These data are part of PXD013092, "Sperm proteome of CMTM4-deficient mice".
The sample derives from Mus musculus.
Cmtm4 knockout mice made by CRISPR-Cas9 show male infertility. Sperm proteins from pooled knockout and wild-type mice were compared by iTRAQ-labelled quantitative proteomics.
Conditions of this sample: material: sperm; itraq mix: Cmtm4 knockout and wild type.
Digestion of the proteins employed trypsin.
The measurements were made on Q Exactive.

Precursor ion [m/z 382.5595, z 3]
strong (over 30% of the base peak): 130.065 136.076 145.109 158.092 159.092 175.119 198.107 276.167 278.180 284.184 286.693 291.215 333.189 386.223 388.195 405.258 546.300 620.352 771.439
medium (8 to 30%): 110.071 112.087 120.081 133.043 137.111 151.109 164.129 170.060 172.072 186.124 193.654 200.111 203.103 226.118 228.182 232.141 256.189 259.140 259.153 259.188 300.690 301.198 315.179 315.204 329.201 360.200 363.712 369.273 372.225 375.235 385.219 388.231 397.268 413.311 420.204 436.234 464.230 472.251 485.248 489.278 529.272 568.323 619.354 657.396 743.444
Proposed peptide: (itraq4)-RIWGNVTR
Reliability: confident, 99%
PTMs: an iTRAQ 4-plex tag on the N-terminus; Chemical formula: C48[13C]3H84N17[15N]O12; Backbone bonds with an ion: 6 of 7; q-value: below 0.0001; Protein match: Valine--tRNA ligase (Vars1, Q9Z1Q9); Protein's organism: Mus musculus; Neutral mass: 1144.657 Da
Peak identities: [(175.12, "y1"), (276.17, "y2"), (375.24, "y3"), (489.28, "y4"), (546.30, "y5"), (151.11, "b1^2"), (300.69, "b3^2"), (657.40, "b4"), (329.20, "b4^2"), (771.44, "b5"), (386.22, "b5^2"), (158.09, "y1-NH3"), (259.14, "y2-NH3"), (472.25, "y4-NH3"), (529.27, "y5-NH3"), (397.27, "b2-NH3"), (743.44, "a5"), (112.09, "Imm-R-NH3"), (159.09, "Imm-W"), (145.11, "cleaved tag")]